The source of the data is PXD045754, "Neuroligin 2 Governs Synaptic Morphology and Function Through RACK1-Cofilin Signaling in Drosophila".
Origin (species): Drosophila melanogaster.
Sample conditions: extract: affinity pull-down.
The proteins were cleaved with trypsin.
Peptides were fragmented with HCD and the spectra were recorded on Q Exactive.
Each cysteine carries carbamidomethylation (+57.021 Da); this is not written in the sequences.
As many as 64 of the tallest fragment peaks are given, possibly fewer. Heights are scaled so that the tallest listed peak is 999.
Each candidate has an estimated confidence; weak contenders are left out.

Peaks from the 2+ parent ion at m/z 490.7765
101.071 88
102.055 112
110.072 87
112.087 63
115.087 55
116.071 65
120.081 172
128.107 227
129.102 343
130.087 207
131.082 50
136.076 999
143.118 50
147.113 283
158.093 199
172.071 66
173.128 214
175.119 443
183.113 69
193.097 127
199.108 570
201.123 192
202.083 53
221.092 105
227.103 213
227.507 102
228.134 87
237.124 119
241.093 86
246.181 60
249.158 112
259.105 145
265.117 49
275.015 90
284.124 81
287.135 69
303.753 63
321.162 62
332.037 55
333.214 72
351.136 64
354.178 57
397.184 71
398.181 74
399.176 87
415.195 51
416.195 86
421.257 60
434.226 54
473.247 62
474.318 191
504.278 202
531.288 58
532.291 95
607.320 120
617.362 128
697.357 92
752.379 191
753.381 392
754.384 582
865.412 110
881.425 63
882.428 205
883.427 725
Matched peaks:
147.113: y(1) +K
246.181: y(2) +V
333.214: y(3) +S
504.278: y(5) +GN
617.362: y(6) +L
201.123: b(2) +VT
129.102: y(1)-H2O
130.087: y(1)-NH3
183.113: b(2)-H2O
173.128: a(2)
241.093: int GNS-H2O
259.105: int GNS
136.076: imm. Y
Proposed sequence: VTYLGNSVK (prob. 99%)
Modifications: none; Elemental formula: C44H73N11O14; Precursor error: +4.7 ppm; Matched intensity: 30%; Protein match: Karst, isoform E (kst, A8JNJ6); Location: 1190-1198; Precursor neutral mass: 979.538 Da; Residues whose order the peaks leave open: V1-T2, G5-N6